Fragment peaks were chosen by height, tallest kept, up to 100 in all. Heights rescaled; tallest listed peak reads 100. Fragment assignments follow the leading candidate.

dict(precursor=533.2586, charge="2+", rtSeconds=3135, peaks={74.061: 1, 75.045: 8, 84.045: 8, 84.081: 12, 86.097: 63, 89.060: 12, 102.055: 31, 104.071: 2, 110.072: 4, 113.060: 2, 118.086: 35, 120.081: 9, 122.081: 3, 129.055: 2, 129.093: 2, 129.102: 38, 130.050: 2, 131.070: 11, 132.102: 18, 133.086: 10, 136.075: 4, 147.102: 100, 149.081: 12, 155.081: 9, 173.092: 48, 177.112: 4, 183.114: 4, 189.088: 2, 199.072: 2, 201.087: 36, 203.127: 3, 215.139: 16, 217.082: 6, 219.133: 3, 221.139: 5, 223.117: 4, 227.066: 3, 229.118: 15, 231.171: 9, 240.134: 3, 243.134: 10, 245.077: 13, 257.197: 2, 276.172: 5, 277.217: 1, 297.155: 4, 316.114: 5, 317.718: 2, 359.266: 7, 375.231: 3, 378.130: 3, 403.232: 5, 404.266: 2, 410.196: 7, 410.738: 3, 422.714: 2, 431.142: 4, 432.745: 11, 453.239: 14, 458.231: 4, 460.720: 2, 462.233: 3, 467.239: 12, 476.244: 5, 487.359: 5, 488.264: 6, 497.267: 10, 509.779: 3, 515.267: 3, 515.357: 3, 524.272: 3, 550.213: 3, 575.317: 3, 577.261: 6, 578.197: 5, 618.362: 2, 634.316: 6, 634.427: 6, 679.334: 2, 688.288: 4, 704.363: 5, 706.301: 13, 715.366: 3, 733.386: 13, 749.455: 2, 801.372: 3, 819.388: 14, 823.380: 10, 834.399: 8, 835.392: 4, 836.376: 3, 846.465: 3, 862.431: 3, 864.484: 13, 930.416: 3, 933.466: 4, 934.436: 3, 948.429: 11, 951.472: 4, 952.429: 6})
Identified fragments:
mz,ion
118.086,y1
823.380,y7
952.429,y8
243.134,b2
575.317,b5
704.363,b6
819.388,b7
410.196,b7++
948.429,b8
229.118,y2-H2O
801.372,b7-H2O
930.416,b8-H2O
215.139,a2
462.233,EKGF internal
84.045,Imm-E-H2O
84.081,Imm-K-NH3
86.097,Imm-L/I
102.055,Imm-E
120.081,Imm-F
Candidate: LEKGFEDEV
Posterior probability: 99%
Molecular formula: C47H72N10O18
Matched intensity: 30%
Bond coverage: 6 of 8
Measured neutral mass: 1064.503 Da
Stretches of unproven order: K3-F5
Probable co-eluting peptide: AEDDFKKVL (2+, m/z 532.78): y1 132.102, b2 201.087, y2 231.171, b3 316.114, y3 359.266, b4 431.142, y4 487.359, y5 634.427, b6 706.301, y6 749.455, b7 834.399, y7 864.484, b8 933.466

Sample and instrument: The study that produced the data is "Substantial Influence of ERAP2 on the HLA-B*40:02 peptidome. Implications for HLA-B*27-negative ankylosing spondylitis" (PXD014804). The sample comes from Homo sapiens. Sample conditions: strain: HMy2.C1R transfected with HLA-B*40:02; material: B lymphoblastoid cells; extract: HLA class I-bound peptides (W6/32 immunoaffinity, acid elution). The peptides went into the measurement without being digested by a protease. Fragment spectra were generated by HCD and measured on Q Exactive.